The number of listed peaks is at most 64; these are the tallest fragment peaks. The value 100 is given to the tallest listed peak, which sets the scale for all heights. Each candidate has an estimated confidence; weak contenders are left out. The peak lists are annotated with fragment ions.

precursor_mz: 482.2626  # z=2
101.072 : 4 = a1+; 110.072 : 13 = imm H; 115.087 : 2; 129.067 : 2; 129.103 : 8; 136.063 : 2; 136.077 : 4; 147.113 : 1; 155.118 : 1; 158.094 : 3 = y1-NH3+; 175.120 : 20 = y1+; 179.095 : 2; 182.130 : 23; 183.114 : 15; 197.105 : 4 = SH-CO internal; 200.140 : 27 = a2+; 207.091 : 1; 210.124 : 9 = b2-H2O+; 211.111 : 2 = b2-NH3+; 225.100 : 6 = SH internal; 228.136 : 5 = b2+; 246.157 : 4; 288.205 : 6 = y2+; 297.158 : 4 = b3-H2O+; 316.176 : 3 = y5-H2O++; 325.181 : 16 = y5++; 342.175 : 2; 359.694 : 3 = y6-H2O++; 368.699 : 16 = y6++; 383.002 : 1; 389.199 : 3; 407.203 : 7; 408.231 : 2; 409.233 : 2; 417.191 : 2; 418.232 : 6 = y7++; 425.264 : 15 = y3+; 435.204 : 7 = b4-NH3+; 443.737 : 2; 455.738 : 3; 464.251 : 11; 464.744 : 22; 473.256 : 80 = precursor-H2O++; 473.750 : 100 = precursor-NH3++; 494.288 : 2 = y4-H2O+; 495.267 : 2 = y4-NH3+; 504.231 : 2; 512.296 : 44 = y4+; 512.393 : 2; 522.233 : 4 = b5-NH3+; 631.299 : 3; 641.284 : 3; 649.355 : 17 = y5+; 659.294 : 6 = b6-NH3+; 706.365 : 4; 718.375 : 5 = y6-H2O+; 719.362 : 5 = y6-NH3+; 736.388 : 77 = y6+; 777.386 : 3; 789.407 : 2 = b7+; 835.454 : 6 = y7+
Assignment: QVSHSHIR
Chance of being right: 0.99
Modified residues: none
Elemental formula: C40H66N16O12
Theoretical neutral mass: 962.5046 Da
Mass error: +6.3 ppm
Explained intensity: 79%
Bond coverage: 7 of 7
From protein: Large ribosomal subunit protein bL28 (rpmB, A0A1M6KG55)
Observed mass: 962.511 Da
Termini: one end was not made by the enzyme
Order not fixed by the main ion series: none

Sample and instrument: Taxonomy: Desulfofundulus sp. TPOSR. Sample details: strain: TPOSR (DSM 110707); genome: GCF_011393055.1; material: cells; treatment: lactate (20 mM) as electron donor; time: mid-exponential phase. Digestion was done with trypsin. Run on Orbitrap Exploris 480, fragmented with HCD.